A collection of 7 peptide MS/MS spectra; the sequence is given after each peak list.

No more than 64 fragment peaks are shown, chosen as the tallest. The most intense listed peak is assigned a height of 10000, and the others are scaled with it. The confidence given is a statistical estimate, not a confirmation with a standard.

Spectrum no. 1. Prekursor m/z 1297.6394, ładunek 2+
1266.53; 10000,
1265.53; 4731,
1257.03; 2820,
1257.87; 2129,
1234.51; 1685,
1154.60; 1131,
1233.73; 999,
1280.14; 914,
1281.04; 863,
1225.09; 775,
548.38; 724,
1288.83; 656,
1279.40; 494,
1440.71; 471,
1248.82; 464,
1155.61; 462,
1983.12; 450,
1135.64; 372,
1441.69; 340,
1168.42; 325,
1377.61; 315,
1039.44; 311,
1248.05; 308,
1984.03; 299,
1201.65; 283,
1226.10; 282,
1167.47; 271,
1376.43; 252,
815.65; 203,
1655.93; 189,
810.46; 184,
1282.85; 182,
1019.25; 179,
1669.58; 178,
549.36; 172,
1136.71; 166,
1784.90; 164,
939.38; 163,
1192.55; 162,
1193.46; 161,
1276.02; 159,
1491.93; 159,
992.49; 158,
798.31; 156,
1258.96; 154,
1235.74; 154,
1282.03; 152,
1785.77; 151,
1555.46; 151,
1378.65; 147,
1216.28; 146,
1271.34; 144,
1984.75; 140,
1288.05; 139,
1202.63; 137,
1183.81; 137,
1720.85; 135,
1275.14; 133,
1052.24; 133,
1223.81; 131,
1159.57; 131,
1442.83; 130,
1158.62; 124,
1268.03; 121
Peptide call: VNVVEQEKIDKLM(ox)IEM(ox)DGTENK
Probability: 0.90
Also possible: none close
Matched intensity: 25%
Backbone bonds with an ion: 4 of 21
Neutral mass: 2593.264 Da
Fragment assignments: 1265.53 (b(11)-NH3+), 1154.60 (b(10)+), 548.38 (y(5)+), 1288.83 (parent-H2O++), 1440.71 (y(12)+), 1155.61 (b(10)+ 13C), 1441.69 (y(12)+ 13C), 1377.61 (b(12)-H2O+), 1039.44 (b(9)+), 1248.05 (y(21)++), 549.36 (y(5)+ 13C), 1378.65 (b(12)-H2O+ 13C)

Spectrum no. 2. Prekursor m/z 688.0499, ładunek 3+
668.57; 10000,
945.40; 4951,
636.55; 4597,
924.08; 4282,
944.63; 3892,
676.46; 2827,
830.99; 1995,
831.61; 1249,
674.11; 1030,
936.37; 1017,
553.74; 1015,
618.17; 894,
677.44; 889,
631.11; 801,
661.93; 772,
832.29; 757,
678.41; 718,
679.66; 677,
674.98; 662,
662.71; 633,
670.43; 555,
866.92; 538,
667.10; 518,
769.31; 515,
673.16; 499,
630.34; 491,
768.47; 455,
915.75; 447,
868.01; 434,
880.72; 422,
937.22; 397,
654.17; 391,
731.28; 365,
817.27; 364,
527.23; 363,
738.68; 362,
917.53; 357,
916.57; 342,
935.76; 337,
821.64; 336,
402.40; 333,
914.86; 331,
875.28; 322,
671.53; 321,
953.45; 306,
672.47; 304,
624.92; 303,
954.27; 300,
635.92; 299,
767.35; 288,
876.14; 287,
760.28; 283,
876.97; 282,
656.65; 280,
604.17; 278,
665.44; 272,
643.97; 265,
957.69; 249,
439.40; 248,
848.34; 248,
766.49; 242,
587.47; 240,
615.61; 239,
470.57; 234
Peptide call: (ac)-AAWRPPRVEELLAEARR
Probability: 0.99
Also possible: none close
Matched intensity: 15%
Backbone bonds with an ion: 5 of 16
Neutral mass: 2061.128 Da
Fragment assignments: 944.63 (b(16)++), 830.99 (b(14)++), 553.74 (b(9)++), 618.17 (b(10)++), 527.23 (b(4)+), 402.40 (y(3)+), 957.69 (y(8)+)

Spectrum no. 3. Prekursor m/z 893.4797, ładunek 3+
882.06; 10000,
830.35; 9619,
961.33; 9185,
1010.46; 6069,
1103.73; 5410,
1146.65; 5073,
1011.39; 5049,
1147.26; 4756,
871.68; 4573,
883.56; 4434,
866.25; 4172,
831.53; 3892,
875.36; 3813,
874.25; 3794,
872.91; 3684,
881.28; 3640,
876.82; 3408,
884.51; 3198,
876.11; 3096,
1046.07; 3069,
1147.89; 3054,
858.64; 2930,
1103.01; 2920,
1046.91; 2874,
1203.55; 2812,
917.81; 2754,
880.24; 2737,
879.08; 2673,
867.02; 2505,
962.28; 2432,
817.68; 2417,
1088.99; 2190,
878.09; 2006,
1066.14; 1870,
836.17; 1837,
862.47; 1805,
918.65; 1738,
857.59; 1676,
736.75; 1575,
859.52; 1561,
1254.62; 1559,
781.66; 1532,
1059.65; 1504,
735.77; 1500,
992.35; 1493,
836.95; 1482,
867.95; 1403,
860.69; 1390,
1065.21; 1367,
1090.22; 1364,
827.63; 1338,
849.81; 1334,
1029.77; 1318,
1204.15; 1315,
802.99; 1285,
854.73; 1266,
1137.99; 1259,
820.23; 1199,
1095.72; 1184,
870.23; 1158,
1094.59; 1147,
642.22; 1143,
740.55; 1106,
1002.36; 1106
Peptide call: ATTLSNAVSSLASTGLSLTKVDEREK
Probability: 0.90
Also possible: none close
Matched intensity: 22%
Backbone bonds with an ion: 9 of 25
Neutral mass: 2677.417 Da
Fragment assignments: 961.33 (y(18)++), 1010.46 (y(19)++), 1146.65 (y(22)++), 874.25 (y(16)++), 1046.07 (y(20)++), 1103.01 (y(21)++), 1203.55 (b(13)+ or y(23)++), 917.81 (y(17)++), 817.68 (y(15)++), 1059.65 (b(22)++)

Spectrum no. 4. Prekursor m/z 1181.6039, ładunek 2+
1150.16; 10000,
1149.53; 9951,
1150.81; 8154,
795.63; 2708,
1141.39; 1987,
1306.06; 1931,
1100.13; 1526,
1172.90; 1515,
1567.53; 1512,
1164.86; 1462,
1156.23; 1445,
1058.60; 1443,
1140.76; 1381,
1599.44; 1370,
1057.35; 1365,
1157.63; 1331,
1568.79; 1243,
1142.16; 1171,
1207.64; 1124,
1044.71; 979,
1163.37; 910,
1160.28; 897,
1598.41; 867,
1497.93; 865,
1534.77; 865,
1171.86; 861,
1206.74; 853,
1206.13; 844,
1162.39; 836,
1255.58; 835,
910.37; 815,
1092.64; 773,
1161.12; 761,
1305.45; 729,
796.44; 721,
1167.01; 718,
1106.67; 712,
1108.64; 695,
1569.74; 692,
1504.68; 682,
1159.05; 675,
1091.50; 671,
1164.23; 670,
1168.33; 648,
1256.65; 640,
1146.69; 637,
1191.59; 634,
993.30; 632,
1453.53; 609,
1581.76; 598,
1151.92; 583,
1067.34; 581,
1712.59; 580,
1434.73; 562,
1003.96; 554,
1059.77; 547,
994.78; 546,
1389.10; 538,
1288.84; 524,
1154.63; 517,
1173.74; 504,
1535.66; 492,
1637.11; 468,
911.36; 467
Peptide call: VFGFSLITNKVVM(ox)DYENLEK
Probability: 0.90
Also possible: none close
Matched intensity: 13%
Backbone bonds with an ion: 6 of 19
Neutral mass: 2361.193 Da
Fragment assignments: 1567.53 (b(14)+), 1156.23 (y(9)+), 1058.60 (y(18)++), 1057.35 (y(8)+), 1206.74 (b(11)+), 1255.58 (y(10)+), 910.37 (y(7)+), 1256.65 (y(10)+ 13C), 1581.76 (y(13)-NH3+), 1434.73 (b(13)-H2O+), 911.36 (y(7)+ 13C)

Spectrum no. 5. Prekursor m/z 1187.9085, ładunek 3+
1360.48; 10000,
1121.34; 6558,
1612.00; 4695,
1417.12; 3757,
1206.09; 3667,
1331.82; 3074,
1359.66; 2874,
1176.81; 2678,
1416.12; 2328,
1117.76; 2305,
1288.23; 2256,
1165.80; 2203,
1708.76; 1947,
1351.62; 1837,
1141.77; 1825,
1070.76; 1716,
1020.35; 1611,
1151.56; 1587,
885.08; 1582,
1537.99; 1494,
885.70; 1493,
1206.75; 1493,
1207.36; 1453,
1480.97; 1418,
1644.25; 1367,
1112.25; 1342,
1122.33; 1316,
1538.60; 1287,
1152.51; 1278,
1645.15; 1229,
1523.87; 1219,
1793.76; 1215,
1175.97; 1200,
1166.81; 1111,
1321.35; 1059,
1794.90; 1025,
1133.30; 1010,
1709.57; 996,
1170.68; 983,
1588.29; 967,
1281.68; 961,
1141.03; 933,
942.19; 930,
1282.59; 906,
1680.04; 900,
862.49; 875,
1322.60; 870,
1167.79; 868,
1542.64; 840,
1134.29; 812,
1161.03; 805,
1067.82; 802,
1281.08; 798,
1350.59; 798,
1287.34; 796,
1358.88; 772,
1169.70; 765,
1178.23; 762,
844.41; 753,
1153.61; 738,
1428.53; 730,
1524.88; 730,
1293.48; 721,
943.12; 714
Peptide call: VLQFNEIGSYGITTRNPENFSGC(cam)DFAQQIQK
Probability: 0.99
Also possible: none close
Matched intensity: 40%
Backbone bonds with an ion: 16 of 30
Neutral mass: 3560.704 Da
Fragment assignments: 1121.34 (y(19)++), 1206.09 (y(21)++), 1359.66 (y(24)++), 1416.12 (y(25)++), 1708.76 (b(30)++), 1070.76 (y(18)++), 1020.35 (y(17)++), 1151.56 (b(10)+), 885.08 (y(15)++), 1537.99 (y(27)++), 1480.97 (y(26)++), 1644.25 (b(29)++), 1152.51 (b(10)+ 13C), 1523.87 (b(14)+ or b(27)++), 1793.76 (b(16)+), 1794.90 (b(16)+ 13C), 1281.68 (y(11)+), 1141.03 (b(20)++), 942.19 (y(16)++), 1282.59 (y(11)+ 13C), 1680.04 (b(15)+), 862.49 (y(7)+), 1542.64 (y(13)+), 1067.82 (b(19)++), 844.41 (b(7)+), 1428.53 (y(12)+)

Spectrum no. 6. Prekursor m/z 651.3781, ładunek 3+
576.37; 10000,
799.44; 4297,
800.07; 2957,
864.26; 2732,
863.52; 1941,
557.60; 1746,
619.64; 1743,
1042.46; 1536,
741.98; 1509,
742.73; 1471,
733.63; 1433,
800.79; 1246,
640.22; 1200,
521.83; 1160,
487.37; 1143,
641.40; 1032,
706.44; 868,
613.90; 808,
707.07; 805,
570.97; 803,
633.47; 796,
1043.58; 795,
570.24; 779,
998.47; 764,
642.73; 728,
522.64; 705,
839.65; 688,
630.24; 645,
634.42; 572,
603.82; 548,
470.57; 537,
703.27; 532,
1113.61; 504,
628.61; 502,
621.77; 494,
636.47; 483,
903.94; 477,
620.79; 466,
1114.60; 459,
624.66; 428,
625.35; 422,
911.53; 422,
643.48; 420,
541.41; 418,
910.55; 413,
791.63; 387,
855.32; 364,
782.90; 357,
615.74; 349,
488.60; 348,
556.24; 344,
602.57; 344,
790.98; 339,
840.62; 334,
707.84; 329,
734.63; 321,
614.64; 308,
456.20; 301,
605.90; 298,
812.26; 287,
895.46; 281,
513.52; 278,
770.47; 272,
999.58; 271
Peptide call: LIKDALGKAPNQTDVLQK
Probability: 0.99
Also possible: none close
Matched intensity: 48%
Backbone bonds with an ion: 9 of 17
Neutral mass: 1951.112 Da
Fragment assignments: 576.37 (y(16)+++), 799.44 (y(15)++), 863.52 (y(16)++), 557.60 (y(10)++), 1042.46 (y(9)+), 741.98 (y(14)++), 733.63 (b(14)++), 521.83 (y(9)++), 487.37 (y(4)+), 706.44 (y(13)++), 613.90 (y(17)+++), 1043.58 (y(9)+ 13C), 703.27 (y(6)+), 1113.61 (y(10)+), 541.41 (b(5)+), 910.55 (b(9)+)

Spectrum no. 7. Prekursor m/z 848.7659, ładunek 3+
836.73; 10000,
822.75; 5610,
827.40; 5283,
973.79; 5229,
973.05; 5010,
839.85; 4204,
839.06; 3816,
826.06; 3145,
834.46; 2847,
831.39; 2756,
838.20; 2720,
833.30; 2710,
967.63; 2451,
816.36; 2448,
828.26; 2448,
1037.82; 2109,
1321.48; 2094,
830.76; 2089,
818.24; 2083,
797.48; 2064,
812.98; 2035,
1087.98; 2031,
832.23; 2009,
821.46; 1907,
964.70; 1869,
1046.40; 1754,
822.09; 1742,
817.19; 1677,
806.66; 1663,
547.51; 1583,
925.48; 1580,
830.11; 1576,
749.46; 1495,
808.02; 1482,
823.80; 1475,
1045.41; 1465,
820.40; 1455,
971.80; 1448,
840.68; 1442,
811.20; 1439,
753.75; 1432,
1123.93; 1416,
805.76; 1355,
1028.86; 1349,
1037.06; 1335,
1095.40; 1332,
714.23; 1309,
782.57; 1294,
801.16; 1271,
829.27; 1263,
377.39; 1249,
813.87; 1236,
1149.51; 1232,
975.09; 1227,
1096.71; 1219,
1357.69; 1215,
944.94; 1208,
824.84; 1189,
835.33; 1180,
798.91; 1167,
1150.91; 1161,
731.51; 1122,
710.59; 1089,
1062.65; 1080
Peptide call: EAVATKGPVSVGIDASHSSFFFYK
Probability: 0.90
Also possible: none close
Matched intensity: 15%
Backbone bonds with an ion: 9 of 23
Neutral mass: 2543.276 Da
Fragment assignments: 973.05 (y(18)++), 1087.98 (y(20)++), 821.46 (y(6)-NH3+), 925.48 (y(7)+), 820.40 (y(6)-H2O+), 753.75 (y(13)++), 1037.06 (y(19)++), 1149.51 (y(9)+), 1096.71 (b(12)+), 944.94 (y(17)++), 1062.65 (y(8)+)

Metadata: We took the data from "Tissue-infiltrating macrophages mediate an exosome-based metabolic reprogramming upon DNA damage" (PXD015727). Source organism: Mus musculus. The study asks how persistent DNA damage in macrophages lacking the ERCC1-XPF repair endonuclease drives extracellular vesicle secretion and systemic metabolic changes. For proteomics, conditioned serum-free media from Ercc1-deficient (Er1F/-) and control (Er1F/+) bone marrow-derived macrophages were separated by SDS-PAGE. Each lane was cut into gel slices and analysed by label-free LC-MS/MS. Proteolysis: trypsin. The instrument was LTQ Orbitrap. Expect fragment mass errors of up to 0.5 m/z.